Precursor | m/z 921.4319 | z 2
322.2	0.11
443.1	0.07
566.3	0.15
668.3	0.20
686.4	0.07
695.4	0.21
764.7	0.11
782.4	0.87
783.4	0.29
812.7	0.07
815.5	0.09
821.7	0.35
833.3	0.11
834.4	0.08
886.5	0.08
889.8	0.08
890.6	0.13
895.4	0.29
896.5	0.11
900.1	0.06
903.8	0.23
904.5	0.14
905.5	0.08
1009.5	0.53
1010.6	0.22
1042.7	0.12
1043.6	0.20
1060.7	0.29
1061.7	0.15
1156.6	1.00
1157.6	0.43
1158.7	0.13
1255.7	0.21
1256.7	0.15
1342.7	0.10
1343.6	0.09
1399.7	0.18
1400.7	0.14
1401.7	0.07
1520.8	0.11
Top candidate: AELEGSVFNLSEEDFR
P(correct): 99%
Alternatives: none close
Explained intensity: 84%; Backbone bonds with an ion: 11 of 15; From protein: Triosephosphate isomerase (tpiA, A0A1H5RRB0); Location: 536-551; Organism: Xylanibacter ruminicola; Measured neutral mass: 1840.849 Da; Order not shown by the fragments: A1-E2, L3-E4, E13-D14, F15-R16
Labelled peaks: {"322.2": "y2+", "566.3": "y4+", "695.4": "y5+", "782.4": "y6+", "895.4": "y7+", "1009.5": "y8+", "1156.6": "y9+", "1255.7": "y10+", "1342.7": "y11+", "1399.7": "y12+", "821.7": "y14++", "443.1": "b4+", "686.4": "b7+", "833.3": "b8+", "1060.7": "b10+", "1520.8": "b14+", "812.7": "y14-H2O++", "668.3": "b7-H2O+", "815.5": "b8-H2O+", "1043.6": "b10-NH3+", "783.4": "y6+ isotope", "896.5": "y7+ isotope", "1010.6": "y8+ isotope", "1061.7": "b10+ isotope", "1157.6": "y9+ isotope", "1256.7": "y10+ isotope", "1343.6": "y11+ isotope", "1400.7": "y12+ isotope"}

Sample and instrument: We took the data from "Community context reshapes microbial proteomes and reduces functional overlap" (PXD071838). Seven gut bacterial species were grown in YCFA medium with wheat straw fiber or fructose as single cultures, pairwise cultures and four-member consortia to test how community partners reshape each species' proteome. Cell pellets and culture supernatants were profiled by GeLC-MS/MS or fractionated shotgun proteomics. Protease: trypsin. Ions fragmented via CID. The fragment scans are low resolution (about ±0.5 m/z).